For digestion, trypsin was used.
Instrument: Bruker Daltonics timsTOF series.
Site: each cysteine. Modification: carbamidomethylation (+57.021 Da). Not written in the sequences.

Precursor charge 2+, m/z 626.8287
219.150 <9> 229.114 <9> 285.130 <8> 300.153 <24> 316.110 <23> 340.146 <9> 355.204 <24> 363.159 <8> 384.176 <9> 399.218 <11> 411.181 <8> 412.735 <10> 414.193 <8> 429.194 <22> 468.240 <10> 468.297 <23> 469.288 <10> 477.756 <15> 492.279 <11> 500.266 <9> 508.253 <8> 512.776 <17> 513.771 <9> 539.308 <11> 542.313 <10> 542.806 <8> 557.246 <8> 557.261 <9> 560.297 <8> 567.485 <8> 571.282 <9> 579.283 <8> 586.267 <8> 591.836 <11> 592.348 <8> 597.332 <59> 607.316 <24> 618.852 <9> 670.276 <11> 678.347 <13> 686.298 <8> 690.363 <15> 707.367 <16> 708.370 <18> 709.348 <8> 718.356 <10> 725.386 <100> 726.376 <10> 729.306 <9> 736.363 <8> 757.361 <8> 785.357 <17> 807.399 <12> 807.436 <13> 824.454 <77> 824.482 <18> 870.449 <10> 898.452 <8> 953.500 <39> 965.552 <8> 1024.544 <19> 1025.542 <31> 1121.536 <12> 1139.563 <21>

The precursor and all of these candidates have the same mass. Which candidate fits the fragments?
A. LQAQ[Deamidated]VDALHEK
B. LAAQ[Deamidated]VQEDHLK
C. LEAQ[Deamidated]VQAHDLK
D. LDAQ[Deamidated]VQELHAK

LDAQ[Deamidated]VQELHAK, listed as D. The counts of b and y ions that match are 2 for A, 1 for B, 1 for C and 15 for D.

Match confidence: 99%
Assignments: b2 229.114, b3 300.153, DAQ[Deamidated] internal 316.110, y3 355.204, b4-H2O 411.181, y7 2+ 412.735, b4 429.194, y8-H2O 2+ 468.240, y4 468.297, y9 2+ 512.776, y5 597.332, y6-H2O 707.367, y6-NH3 708.370, y6 725.386, b7 785.357, y7-NH3 807.436, y7 824.454, a8 870.449, b8 898.452, y8 953.500, y9 1024.544, y10-H2O 1121.536, y10 1139.563